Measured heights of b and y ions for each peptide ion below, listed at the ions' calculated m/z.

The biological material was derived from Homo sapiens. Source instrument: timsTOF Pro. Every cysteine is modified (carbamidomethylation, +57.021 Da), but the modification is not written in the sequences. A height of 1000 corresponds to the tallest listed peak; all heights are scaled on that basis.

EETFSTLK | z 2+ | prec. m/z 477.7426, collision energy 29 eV
260.197,"1000" [y2+]
361.245,"992" [y3+]
448.277,"927" [y4+]
696.393,"903" [y6+]
595.345,"831" [y5+]
825.435,"532" [y7+]

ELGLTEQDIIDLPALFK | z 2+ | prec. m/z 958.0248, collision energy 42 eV
999.499,"1000" [b9+]
803.466,"977" [y7+]
575.355,"932" [y5+]
300.155,"898" [b3+]
916.550,"875" [y8+]
514.287,"864" [b5+]
1112.583,"852" [b10+]
294.181,"807" [y2+]
413.239,"807" [b4+]
1144.661,"795" [y10+]
643.330,"784" [b6+]
1029.634,"773" [y9+]
1272.720,"670" [y11+]
688.439,"648" [y6+]
886.415,"568" [b8+]
1340.694,"511" [b12+]
1401.762,"409" [y12+]

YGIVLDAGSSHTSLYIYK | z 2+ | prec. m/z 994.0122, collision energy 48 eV
586.324,"1000" [y4+]
423.260,"970" [y3+]
310.176,"830" [y2+]
661.356,"790" [b6+]
546.329,"740" [b5+]
334.176,"670" [b3+]
732.393,"640" [b7+]
1441.696,"630" [y13+]
1255.632,"620" [y11+]
1677.848,"580" [b16+]
887.487,"550" [y7+]
1111.578,"550" [y9+]
1401.701,"510" [b14+]
1554.780,"210" [y14+]
1198.610,"120" [y10+]

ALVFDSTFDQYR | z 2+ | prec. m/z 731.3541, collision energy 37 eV
916.416,"1000" [y7+]
466.241,"799" [y3+]
728.336,"621" [y5+]
581.268,"477" [y4+]
829.384,"414" [y6+]
1277.580,"356" [y10+]
1178.511,"351" [y9+]
546.292,"345" [b5+]
1031.443,"264" [y8+]

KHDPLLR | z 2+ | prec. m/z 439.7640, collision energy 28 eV
498.340,"1000" [y4+]
613.367,"516" [y5+]
750.426,"510" [y6+]
381.188,"469" [b3+]
401.287,"406" [y3+]
266.161,"401" [b2+]

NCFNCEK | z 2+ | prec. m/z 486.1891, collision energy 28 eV
550.229,"1000" [y4+]
697.297,"767" [y5+]
436.186,"672" [y3+]
857.328,"639" [y6+]
422.149,"378" [b3+]
536.192,"144" [b4+]

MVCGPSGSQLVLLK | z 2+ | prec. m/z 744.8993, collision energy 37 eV
373.281,"1000" [y3+]
1098.652,"716" [y11+]
1041.630,"645" [y10+]
260.197,"606" [y2+]
472.349,"510" [y4+]
632.253,"490" [b6+]
713.492,"400" [y6+]
857.545,"323" [y8+]
1258.682,"303" [y12+]

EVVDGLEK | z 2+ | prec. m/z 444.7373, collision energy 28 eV
660.356,"1000" [y6+]
561.288,"520" [y5+]
276.155,"335" [y2+]
446.261,"182" [y4+]
759.425,"182" [y7+]
389.239,"175" [y3+]

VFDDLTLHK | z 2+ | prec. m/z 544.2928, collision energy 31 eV
841.441,"1000" [y7+]
988.510,"335" [y8+]
397.256,"184" [y3+]
726.414,"173" [y6+]
611.388,"161" [y5+]
498.303,"152" [y4+]
284.172,"122" [y2+]
477.198,"50" [b4+]
362.171,"24" [b3+]
247.144,"22" [b2+]
691.330,"21" [b6+]
590.282,"18" [b5+]
804.414,"17" [b7+]
941.473,"13" [b8+]

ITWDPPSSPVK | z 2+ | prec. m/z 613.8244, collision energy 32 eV
711.404,"1000" [y7+]
826.430,"596" [y8+]
614.351,"376" [y6+]
1012.510,"314" [y9+]
343.234,"142" [y3+]
401.218,"123" [b3+]
215.139,"122" [b2+]
430.266,"108" [y4+]
517.298,"96" [y5+]
710.351,"90" [b6+]
516.245,"87" [b4+]
1113.557,"71" [y10+]
797.383,"58" [b7+]
884.415,"54" [b8+]